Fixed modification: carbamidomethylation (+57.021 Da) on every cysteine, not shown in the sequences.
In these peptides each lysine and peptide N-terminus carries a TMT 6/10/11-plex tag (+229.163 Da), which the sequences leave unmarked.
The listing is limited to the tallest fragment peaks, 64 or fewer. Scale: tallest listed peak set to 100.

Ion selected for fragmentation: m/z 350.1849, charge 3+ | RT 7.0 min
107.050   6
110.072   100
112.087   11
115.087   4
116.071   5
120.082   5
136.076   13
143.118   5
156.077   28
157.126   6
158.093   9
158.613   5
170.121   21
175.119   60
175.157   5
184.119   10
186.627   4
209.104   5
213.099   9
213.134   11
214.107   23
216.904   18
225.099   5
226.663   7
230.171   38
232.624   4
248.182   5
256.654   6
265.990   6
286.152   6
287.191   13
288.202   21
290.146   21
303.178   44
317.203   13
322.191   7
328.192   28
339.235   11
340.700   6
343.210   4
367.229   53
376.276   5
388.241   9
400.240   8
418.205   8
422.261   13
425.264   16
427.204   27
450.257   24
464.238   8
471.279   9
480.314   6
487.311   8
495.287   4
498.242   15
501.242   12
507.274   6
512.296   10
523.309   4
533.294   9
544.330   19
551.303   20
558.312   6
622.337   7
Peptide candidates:
1. GYTAHDR 99%
Calculated mass: 1047.5300 Da; Error: +2.7 ppm; Share of listed intensity explained: 45%; Backbone bonds with an ion: 6 of 6; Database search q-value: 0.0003; From protein: cGMP-dependent 3',5'-cyclic phosphodiesterase (Pde2a, Q01062); Residues: 209-215; Neutral mass: 1047.533 Da; Order not shown by the fragments: none
Fragment ions:
110.07	immonium H
112.09	immonium R-NH3
136.08	immonium Y
158.09	y1-NH3
175.12	y1
214.11	y3^2
230.17	whole tag
287.19	b1
290.15	y2
422.26	a2
427.20	y3
450.26	b2
498.24	y4
523.31	a3
533.29	b3-H2O
551.30	b3
622.34	b4

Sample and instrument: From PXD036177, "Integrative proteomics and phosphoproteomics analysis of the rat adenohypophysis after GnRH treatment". Derived from Rattus norvegicus. For digestion, trypsin was used. For these measurements the instrument was Q Exactive HF and fragmentation was done by HCD.